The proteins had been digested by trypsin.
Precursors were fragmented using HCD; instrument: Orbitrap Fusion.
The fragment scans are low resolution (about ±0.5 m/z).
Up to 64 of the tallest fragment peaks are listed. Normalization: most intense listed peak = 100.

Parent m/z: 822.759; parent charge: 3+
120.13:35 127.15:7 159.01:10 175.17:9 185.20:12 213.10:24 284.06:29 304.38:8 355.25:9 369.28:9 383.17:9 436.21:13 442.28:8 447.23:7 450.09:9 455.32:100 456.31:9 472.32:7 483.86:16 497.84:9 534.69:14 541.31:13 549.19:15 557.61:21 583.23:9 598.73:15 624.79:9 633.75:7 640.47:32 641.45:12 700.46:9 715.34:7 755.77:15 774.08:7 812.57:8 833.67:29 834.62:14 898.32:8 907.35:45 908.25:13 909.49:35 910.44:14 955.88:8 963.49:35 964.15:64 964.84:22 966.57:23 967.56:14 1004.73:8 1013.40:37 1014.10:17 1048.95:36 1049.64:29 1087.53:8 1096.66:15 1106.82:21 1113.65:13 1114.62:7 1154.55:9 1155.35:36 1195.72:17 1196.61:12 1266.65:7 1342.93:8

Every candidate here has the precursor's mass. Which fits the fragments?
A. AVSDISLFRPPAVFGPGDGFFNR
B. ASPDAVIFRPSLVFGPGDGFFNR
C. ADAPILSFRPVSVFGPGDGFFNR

B fits best. Per candidate, the matched b and y ions number 13 for A, 21 for B and 14 for C.

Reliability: high
Fragment ions:
mz,ion
175.17,y1
436.21,y3
583.23,y4
640.47,y5
812.57,y7
909.49,y8
455.32,y8²⁺
966.57,y9
483.86,y9²⁺
1113.65,y10
557.61,y10²⁺
755.77,y14²⁺
833.67,y15²⁺
907.35,y16²⁺
963.49,y17²⁺
1013.40,y18²⁺
1048.95,y19²⁺
1154.55,y21²⁺
159.01,b2
442.28,b5
541.31,b6
1096.66,y10-NH3
120.13,F immonium
641.45,y5+i
910.44,y8+i
967.56,y9+i
1114.62,y10+i